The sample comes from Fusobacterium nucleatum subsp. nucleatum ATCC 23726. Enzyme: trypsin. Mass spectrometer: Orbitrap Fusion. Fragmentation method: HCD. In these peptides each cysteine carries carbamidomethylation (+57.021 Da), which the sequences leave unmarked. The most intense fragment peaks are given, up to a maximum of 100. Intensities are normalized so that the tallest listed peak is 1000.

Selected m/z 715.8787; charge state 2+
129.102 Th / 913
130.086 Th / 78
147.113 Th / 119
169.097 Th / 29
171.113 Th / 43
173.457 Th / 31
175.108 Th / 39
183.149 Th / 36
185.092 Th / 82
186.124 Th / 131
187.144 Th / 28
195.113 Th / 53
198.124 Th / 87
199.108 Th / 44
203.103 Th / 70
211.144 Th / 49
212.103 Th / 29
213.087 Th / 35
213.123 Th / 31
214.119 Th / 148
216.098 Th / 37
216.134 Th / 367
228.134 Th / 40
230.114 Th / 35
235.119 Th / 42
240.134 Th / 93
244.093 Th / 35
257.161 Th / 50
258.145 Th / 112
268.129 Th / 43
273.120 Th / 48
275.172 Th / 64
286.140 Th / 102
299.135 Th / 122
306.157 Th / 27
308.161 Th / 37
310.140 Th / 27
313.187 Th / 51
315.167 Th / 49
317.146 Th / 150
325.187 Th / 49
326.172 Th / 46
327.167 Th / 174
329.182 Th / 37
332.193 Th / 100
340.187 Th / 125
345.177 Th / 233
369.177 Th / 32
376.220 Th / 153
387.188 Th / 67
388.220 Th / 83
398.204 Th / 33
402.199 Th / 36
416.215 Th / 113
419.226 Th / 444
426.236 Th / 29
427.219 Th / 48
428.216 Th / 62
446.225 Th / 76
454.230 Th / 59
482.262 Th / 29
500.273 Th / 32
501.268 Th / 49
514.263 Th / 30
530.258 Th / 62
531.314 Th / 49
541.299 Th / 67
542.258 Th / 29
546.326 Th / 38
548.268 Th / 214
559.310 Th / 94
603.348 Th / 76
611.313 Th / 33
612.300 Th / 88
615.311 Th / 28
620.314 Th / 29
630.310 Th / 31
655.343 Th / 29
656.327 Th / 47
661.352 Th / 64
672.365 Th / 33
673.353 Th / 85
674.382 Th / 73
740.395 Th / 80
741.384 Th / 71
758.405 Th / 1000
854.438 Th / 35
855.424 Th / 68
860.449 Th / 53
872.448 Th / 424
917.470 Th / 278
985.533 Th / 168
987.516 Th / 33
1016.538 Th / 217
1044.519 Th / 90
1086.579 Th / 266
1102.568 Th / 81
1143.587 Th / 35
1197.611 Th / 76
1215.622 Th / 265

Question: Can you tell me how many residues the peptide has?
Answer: The peptide is 13 residues long.

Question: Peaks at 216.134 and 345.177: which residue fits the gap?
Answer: Gap: 129.043 | Match: glutamate (E) | Residue mass: 129.043

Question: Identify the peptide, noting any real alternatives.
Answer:
  SKETLNPLESGQK (99%)

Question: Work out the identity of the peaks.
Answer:
758.41  y7
129.10  y1-H2O
419.23  y4
872.45  y8
216.13  b2
1086.58  y10
1215.62  y11
345.18  b3
548.27  y5
327.17  b3-H2O
985.53  y9
340.19  internal PLE
147.11  y1
258.15  y2-NH3
332.19  y3
559.31  b5
612.30  internal PLESGQ
198.12  b2-H2O
673.35  b6
740.40  y7-H2O
130.09  y1-NH3
446.23  b4
1197.61  y11-H2O
741.38  y7-NH3
855.42  y8-NH3
541.30  b5-H2O
387.19  internal LESG
661.35  y6
275.17  y2
530.26  y5-H2O
428.22  b4-H2O
454.23  internal NPLE
257.16  y2-H2O
211.14  internal PL
531.31  a5
315.17  y3-NH3
325.19  internal LNP
273.12  internal SGQ
427.22  internal PLES
656.33  b6-NH3
199.11  b2-NH3
228.13  internal LN
329.18  internal TLN
402.20  y4-NH3
183.15  internal PL-CO
854.44  y8-H2O
672.37  y12++
212.10  internal NP
655.34  b6-H2O
426.24  internal TLNP
Looks chimeric with: TTNVVGGEAGGITQK/2 at m/z 716.38, with b2 203.10, b3 317.15, y3 376.22, b4 416.22, y5 546.33, y6 603.35, y7 674.38, y9 860.45, y10 917.47, y11 1016.54